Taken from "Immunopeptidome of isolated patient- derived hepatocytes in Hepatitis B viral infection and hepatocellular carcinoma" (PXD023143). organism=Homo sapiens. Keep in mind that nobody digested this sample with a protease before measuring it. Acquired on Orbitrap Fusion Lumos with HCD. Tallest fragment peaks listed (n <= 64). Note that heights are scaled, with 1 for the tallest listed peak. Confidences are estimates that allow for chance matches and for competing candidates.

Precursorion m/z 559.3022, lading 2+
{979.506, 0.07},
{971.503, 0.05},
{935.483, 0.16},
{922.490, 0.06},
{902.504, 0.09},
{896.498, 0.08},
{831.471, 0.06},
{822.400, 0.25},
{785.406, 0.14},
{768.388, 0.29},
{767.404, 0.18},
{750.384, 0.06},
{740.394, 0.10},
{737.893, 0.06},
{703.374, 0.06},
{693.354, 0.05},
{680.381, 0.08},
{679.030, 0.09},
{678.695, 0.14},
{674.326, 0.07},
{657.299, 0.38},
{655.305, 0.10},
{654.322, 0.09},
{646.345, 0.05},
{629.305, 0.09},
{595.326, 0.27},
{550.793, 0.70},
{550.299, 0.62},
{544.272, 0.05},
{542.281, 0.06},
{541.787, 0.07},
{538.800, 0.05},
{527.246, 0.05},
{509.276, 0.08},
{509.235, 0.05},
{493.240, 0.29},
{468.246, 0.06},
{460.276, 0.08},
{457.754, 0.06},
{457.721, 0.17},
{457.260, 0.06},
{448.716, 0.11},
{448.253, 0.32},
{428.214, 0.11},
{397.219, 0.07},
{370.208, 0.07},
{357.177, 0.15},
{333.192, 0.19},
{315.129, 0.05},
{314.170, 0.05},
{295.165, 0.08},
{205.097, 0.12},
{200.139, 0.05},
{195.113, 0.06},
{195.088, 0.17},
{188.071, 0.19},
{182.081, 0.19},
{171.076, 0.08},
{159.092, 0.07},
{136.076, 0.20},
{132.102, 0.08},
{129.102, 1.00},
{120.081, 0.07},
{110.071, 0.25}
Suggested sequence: QSAKEQIKW
Confidence: firm
Calculated monoisotopic mass: 1116.5928 Da | Explained intensity: 35%
Matched peaks:
{979.506, 0.07} [n/a],
{971.503, 0.05} [n/a],
{935.483, 0.16} [n/a],
{922.490, 0.06} [n/a],
{902.504, 0.09} [y7],
{896.498, 0.08} [n/a],
{831.471, 0.06} [y6],
{822.400, 0.25} [n/a],
{785.406, 0.14} [b7],
{768.388, 0.29} [b7-NH3],
{767.404, 0.18} [b7-H2O],
{750.384, 0.06} [n/a],
{740.394, 0.10} [n/a],
{737.893, 0.06} [n/a],
{703.374, 0.06} [y5],
{693.354, 0.05} [n/a],
{680.381, 0.08} [n/a],
{679.030, 0.09} [n/a],
{678.695, 0.14} [n/a],
{674.326, 0.07} [n/a],
{657.299, 0.38} [n/a],
{655.305, 0.10} [b6-NH3],
{654.322, 0.09} [b6-H2O],
{646.345, 0.05} [n/a],
{629.305, 0.09} [n/a],
{595.326, 0.27} [n/a],
{550.793, 0.70} [parent-NH3²⁺],
{550.299, 0.62} [parent-H2O²⁺],
{544.272, 0.05} [b5],
{542.281, 0.06} [n/a],
{541.787, 0.07} [n/a],
{538.800, 0.05} [n/a],
{527.246, 0.05} [b5-NH3],
{509.276, 0.08} [n/a],
{509.235, 0.05} [n/a],
{493.240, 0.29} [n/a],
{468.246, 0.06} [n/a],
{460.276, 0.08} [n/a],
{457.754, 0.06} [n/a],
{457.721, 0.17} [n/a],
{457.260, 0.06} [b8²⁺],
{448.716, 0.11} [n/a],
{448.253, 0.32} [b8-H2O²⁺],
{428.214, 0.11} [n/a],
{397.219, 0.07} [b4-H2O],
{370.208, 0.07} [n/a],
{357.177, 0.15} [n/a],
{333.192, 0.19} [y2],
{315.129, 0.05} [n/a],
{314.170, 0.05} [n/a],
{295.165, 0.08} [n/a],
{205.097, 0.12} [y1],
{200.139, 0.05} [n/a],
{195.113, 0.06} [n/a],
{195.088, 0.17} [n/a],
{188.071, 0.19} [n/a],
{182.081, 0.19} [n/a],
{171.076, 0.08} [n/a],
{159.092, 0.07} [immonium W],
{136.076, 0.20} [n/a],
{132.102, 0.08} [n/a],
{129.102, 1.00} [n/a],
{120.081, 0.07} [n/a],
{110.071, 0.25} [n/a]